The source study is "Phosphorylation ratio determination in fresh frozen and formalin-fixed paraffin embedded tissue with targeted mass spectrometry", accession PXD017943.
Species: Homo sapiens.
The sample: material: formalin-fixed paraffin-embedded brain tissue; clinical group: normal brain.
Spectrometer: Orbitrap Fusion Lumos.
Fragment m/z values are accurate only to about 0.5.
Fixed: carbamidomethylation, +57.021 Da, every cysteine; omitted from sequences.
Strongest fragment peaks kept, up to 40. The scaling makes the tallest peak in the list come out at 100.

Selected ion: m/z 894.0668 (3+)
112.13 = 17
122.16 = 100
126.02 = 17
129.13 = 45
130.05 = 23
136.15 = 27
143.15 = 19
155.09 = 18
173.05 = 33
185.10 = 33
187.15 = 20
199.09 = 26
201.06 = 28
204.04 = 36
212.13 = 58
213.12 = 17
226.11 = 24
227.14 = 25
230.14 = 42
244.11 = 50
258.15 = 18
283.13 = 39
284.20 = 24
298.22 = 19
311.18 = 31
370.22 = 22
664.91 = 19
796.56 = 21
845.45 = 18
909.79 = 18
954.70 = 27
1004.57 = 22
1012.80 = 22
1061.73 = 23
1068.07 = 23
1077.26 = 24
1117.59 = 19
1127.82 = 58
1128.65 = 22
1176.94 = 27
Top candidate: no reliable match
Precursor neutral mass: 2679.179 Da